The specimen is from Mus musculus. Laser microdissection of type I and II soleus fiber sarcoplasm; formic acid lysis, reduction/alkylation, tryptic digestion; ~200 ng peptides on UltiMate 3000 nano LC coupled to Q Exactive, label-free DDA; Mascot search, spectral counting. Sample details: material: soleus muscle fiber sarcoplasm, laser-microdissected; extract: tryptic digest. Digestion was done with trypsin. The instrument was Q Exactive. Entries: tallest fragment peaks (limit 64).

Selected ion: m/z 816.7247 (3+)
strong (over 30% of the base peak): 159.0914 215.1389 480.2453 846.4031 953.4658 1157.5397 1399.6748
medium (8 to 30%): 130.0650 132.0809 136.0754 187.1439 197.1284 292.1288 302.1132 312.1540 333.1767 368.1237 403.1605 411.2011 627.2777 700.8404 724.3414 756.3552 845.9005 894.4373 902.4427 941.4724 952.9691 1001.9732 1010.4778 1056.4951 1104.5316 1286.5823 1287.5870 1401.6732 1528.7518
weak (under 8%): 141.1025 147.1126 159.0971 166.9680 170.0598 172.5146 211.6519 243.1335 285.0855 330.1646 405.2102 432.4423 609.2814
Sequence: ELWDTLYQLETDK(+57.02)FEFGEK (fairly confident)
Elemental formula: C113H162N24O37
Theoretical neutral mass: 2447.1533 Da
Intensity explained: 73%
Cleavages seen: 15 of 18
Protein match: Troponin T, fast skeletal muscle (Tnnt3, Q9QZ47)
Protein positions: 216-234
Species: Mus musculus
Precursor neutral mass: 2447.152 Da
Residues the ladder does not order: E1-L2, Y7-Q8, G17-E18
Annotation:
immonium Y	136.0754
y1+	147.1126
immonium W	159.0914
a2+	215.1389
b2+	243.1335
internal-YQ	292.1288
internal-WD	302.1132
internal-DTL-H2O	312.1540
internal-DTL	330.1646
y3+	333.1767
internal-WDT	403.1605
internal-LYQ	405.2102
b3-H2O+	411.2011
y4+	480.2453
y5+	609.2814
b5-H2O+	627.2777
y6+	756.3552
y13++	845.9005
y14++	902.4427
y7+	941.4724
y15++	952.9691
y16-NH3++	1001.9732
y16++	1010.4778
y8+	1056.4951
y9+	1157.5397
y10+	1286.5823
y10+ isotope	1287.5870
y11+	1399.6748